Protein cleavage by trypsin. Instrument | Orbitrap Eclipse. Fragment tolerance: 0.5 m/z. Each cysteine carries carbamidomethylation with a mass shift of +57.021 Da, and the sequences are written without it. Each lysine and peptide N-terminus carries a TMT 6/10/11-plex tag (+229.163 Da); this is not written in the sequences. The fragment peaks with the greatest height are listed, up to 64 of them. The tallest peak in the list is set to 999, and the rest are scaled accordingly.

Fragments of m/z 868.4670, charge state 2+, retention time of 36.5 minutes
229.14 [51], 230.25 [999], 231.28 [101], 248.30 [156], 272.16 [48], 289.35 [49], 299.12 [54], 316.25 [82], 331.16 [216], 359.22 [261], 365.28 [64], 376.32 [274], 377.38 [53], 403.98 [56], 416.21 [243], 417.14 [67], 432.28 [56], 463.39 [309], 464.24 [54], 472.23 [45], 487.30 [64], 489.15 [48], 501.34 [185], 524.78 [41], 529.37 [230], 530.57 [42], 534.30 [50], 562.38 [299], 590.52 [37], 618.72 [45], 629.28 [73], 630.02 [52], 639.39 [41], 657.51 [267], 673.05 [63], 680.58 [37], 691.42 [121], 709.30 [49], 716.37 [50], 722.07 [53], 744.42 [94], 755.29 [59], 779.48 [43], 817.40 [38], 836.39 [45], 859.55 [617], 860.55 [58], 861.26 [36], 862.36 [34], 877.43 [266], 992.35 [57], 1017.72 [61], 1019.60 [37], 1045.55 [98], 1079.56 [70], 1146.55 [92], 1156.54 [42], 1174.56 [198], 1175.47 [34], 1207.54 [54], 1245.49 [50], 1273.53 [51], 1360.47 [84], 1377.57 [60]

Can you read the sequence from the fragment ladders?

From precursor m/z 868.4670 and charge 2+, the neutral mass comes to 1734.919 Da.

Beginning at water plus a proton (19.018), read the y ions from the C-terminus:
y1 376.32: +357.30 = K(+229.16)
y2 463.39: +87.07 = S
y3 562.38: +98.99 = V
y4 691.42: +129.04 = E
y5 877.43: +186.01 = W
y7 1079.56: +202.13 = a gap that fits A + M, or D + S, or T + T (order open)
y8 1207.54: +127.98 = Q
End of the y ladder to MH+: 528.39 = a gap that fits L/I + W, after taking off the terminal +229.16 (order open)

Reading the b ions from the N-terminus, with a proton (1.007) as the start:
b1 359.22: +358.21 = E with the terminal +229.16
b2 416.21: +56.99 = G
b3 529.37: +113.16 = L/I
b4 657.51: +128.14 = Q
b5 744.42: +86.91 = S
b7 1045.55: +301.13 = a gap that fits D + W (order open)
b8 1174.56: +129.01 = E
b9 1273.53: +98.97 = V
Last b -> MH+ - H2O (whole peptide): 444.39 = a gap that fits K(+229.16) + S (order open)

Between the cleavages of b 744.42 and y 877.43, by the precursor mass: 115.08 = D

It matches EGLQSDWEVSK, which is 1734.919 Da by calculation. Caveat: nothing in these steps tells L from I.

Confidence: confident
Matched peaks: 859.55 -> parent-18^2, 463.39 -> y(2), 562.38 -> y(3), 376.32 -> y(1), 657.51 -> b(4), 877.43 -> y(5), 359.22 -> b(1), 416.21 -> b(2), 529.37 -> b(3), 331.16 -> a(1), 1174.56 -> b(8), 501.34 -> a(3), 691.42 -> y(4), 1045.55 -> b(7), 744.42 -> b(5), 1146.55 -> a(8), 1079.56 -> y(7), 417.14 -> b(2) M+1, 464.24 -> y(2) M+1, 1207.54 -> y(8), 377.38 -> y(1) M+1, 1273.53 -> b(9), 716.37 -> a(5), 1156.54 -> b(8)-18, 639.39 -> b(4)-18, 1175.47 -> b(8) M+1